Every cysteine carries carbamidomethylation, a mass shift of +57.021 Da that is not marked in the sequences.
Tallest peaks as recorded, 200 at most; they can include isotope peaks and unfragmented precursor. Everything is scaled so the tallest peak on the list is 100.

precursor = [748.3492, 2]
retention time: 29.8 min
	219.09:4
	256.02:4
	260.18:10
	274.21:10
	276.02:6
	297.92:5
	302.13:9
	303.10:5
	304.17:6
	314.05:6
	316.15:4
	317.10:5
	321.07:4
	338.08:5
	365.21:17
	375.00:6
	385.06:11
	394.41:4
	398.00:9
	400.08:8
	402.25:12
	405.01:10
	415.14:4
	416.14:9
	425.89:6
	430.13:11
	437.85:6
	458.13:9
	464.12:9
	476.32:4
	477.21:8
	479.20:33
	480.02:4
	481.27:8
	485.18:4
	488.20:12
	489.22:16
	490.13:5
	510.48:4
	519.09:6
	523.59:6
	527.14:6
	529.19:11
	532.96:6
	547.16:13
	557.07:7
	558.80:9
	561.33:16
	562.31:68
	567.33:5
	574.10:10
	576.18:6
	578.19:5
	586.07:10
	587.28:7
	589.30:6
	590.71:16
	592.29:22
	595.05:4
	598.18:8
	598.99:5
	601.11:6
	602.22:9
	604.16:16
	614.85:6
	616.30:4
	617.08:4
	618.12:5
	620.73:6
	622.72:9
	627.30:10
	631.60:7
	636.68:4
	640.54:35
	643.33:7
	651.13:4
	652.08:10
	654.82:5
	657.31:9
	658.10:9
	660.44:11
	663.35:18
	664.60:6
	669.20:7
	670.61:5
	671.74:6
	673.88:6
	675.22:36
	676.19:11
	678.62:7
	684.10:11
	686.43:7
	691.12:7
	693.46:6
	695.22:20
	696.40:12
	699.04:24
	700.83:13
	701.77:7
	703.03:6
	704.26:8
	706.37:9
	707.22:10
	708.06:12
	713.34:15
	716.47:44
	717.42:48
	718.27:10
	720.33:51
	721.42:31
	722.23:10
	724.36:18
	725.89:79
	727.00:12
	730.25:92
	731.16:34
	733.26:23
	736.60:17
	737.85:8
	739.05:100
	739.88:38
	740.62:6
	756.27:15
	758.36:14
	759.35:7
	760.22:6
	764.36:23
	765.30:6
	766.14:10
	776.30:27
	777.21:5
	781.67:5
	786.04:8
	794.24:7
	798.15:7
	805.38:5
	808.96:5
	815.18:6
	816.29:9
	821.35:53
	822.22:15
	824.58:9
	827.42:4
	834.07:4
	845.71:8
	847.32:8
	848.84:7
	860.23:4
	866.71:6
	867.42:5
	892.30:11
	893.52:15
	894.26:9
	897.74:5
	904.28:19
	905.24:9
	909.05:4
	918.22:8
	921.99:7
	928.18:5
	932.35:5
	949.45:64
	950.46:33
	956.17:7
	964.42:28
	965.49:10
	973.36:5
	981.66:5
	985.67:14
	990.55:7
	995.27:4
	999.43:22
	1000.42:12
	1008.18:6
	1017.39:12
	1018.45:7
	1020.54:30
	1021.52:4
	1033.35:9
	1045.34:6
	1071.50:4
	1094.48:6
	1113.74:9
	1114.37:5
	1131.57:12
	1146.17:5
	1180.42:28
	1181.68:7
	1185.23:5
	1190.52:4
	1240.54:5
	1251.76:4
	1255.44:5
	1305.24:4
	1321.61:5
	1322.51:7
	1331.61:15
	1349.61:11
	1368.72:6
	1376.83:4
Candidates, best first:
- DTVCAGATGAINM(ox)AK, probability 99%
Chemical formula: C59H102N18O23S2
Precursor error: +2.1 ppm
Species: Mus musculus
Precursor neutral mass: 1494.684 Da
Residues the ladder does not order: D1-T2, M13-A14
Ion assignments: {"316.15": "b3", "365.21": "y3", "458.13": "b4-H2O", "479.20": "y4", "480.02": "y4 M+1", "529.19": "b5-H2O", "547.16": "b5", "576.18": "a6", "590.71": "y12++", "592.29": "y5", "604.16": "b6", "640.54": "y13++", "657.31": "b7-H2O", "663.35": "y6", "675.22": "b7", "676.19": "b7 M+1", "720.33": "y7", "721.42": "y7 M+1", "739.05": "prec-H2O++", "758.36": "b8-H2O", "759.35": "b8-H2O M+1", "776.30": "b8", "777.21": "b8 M+1", "821.35": "y8", "822.22": "y8 M+1", "892.30": "y9", "904.28": "b10", "905.24": "b10 M+1", "949.45": "y10", "950.46": "y10 M+1", "999.43": "b11-H2O", "1000.42": "b11-H2O M+1", "1017.39": "b11", "1018.45": "b11 M+1", "1020.54": "y11", "1021.52": "y11 M+1", "1131.57": "b12", "1180.42": "y12", "1331.61": "b14-H2O", "1349.61": "b14"}

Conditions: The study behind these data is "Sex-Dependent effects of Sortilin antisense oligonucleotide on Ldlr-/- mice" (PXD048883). The sample was prepared from Mus musculus. Experimental condition: material: aortic arch; genotype: Ldlr knockout; medium: high-fat diet; time: 15 weeks of treatment; treatment: control antisense oligonucleotide (ASO-CT). The digest was prepared with trypsin. Mass spectrometer: Orbitrap Fusion Lumos. Fragmentation method: CID. Low-resolution MS/MS; allow 0.5 m/z on fragment masses.